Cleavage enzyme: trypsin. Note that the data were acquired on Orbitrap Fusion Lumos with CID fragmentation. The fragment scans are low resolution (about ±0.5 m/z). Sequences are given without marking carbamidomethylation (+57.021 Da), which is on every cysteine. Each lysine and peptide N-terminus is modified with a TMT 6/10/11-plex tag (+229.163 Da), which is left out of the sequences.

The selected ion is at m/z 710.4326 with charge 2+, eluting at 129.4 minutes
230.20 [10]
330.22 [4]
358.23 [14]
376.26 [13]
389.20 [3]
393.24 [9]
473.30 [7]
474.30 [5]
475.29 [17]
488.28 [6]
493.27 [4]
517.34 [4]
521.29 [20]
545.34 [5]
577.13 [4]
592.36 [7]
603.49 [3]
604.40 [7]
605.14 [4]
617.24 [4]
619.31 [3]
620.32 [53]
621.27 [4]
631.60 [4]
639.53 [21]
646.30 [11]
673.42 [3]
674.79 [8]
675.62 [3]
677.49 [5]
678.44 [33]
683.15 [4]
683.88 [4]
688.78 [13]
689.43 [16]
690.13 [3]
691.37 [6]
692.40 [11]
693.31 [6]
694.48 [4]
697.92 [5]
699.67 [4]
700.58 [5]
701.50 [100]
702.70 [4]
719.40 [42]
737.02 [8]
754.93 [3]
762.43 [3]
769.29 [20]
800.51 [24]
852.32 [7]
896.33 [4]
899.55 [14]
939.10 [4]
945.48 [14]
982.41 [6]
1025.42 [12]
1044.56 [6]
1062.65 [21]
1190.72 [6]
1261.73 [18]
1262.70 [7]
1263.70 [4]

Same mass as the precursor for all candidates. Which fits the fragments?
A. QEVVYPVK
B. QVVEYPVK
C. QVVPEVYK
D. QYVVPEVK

It is D, QYVVPEVK. b and y ions matched: 6 for A, 6 for B, 4 for C and 13 for D.

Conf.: 0.99
Peak labels:
ion	m/z
a1	330.22
b1	358.23
y1	376.26
y2	475.29
a2	493.27
b2	521.29
a3	592.36
y3	604.40
b3	620.32
b3+i	621.27
a4	691.37
b4	719.40
y5	800.51
y6	899.55
b6	945.48
b7	1044.56
y7	1062.65